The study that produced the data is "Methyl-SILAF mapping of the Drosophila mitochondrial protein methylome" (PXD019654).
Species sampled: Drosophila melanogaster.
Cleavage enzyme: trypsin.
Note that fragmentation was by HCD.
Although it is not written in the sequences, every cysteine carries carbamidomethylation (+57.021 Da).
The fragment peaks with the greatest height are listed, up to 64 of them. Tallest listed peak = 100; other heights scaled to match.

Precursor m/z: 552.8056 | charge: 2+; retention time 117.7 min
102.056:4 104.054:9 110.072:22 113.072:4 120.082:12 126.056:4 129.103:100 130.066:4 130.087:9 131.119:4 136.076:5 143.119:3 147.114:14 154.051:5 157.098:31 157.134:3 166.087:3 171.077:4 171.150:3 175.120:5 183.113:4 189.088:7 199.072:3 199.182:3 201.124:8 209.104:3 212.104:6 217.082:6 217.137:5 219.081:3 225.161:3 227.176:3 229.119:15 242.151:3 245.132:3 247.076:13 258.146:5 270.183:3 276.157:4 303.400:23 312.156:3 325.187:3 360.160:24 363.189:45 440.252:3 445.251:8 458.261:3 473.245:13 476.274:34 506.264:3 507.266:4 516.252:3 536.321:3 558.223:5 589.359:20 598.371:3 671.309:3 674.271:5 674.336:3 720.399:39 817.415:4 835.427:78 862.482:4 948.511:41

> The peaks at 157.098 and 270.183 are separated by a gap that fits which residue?
The spacing of 113.085 matches leucine or isoleucine (L/I), whose residue mass is 113.084.

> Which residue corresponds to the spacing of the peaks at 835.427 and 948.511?
The two peaks differ by 113.084; this matches leucine or isoleucine (L/I), residue mass 113.084.

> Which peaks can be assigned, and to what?
129.103 a2+ | 835.427 y7+ | 363.189 y3+ | 948.511 y8+ | 720.399 y6+ | 476.274 y4+ | 157.098 b2+ | 360.160 internal IDM | 589.359 y5+ | 229.119 internal ID | 147.114 y1+ | 247.076 internal DM | 473.245 internal IDMI | 104.054 imm. M | 130.087 y1-NH3+ | 445.251 internal MIIS | 201.124 internal IS | 189.088 internal SE-CO | 217.082 internal SE | 217.137 internal MI-CO | 258.146 y2-H2O+ | 817.415 y7-H2O+ | 183.113 internal IS-H2O | 276.157 y2+ | 102.056 imm. E | 516.252 b5+ | 245.132 internal MI | 199.182 internal II-CO | 270.183 b3+ | 458.261 y4-H2O+ | 227.176 internal II | 199.072 internal SE-H2O | 219.081 internal DM-CO

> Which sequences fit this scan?
GVIDMIISEK
Match confidence: near certain, 99%

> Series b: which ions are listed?
b2, b3 and b5.

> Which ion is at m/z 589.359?
What appears at m/z 589.359 is y5+, namely the last 5 residues (IISEK), charge 1+.